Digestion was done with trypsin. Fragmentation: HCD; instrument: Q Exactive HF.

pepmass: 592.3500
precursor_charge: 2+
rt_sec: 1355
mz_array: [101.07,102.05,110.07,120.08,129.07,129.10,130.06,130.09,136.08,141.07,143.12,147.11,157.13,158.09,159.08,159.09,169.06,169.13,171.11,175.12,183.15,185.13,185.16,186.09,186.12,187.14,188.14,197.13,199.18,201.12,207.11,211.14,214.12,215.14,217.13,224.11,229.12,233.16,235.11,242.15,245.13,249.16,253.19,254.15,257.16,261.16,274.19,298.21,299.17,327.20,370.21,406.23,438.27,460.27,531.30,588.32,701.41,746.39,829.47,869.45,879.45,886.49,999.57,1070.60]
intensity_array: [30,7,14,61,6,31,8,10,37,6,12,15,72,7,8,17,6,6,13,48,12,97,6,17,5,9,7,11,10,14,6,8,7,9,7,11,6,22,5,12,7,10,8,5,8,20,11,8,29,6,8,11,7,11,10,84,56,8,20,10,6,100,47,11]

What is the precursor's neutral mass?
The expression (m/z − 1.00728) × 2 evaluates to 1182.685 Da.

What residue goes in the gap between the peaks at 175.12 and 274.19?
The residue mass of valine (V) is 99.07, which matches the gap of 99.07.

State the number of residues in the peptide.
Its length is 11 residues.

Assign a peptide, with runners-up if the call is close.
{"LALGQLGAWVR": "99%"}

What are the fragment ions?
imm Q = 101.07, int(GA) = 129.07, int(LG-CO) = 143.12, a2 = 157.13, y1-NH3 = 158.09, imm W = 159.09, int(LG) = 171.11, y1 = 175.12, b2 = 185.13, int(GQ) = 186.09, int(QL) = 242.15, y2-NH3 = 257.16, y2 = 274.19, b3 = 298.21, int(LGQ) = 299.17, int(ALGQ) = 370.21, y3 = 460.27, y4 = 531.30, y5 = 588.32, y6 = 701.41, y7 = 829.47, y8-NH3 = 869.45, y8 = 886.49, y9 = 999.57, y10 = 1070.60

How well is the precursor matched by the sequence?
-1.6 ppm, based on a calculated m/z of 592.3509.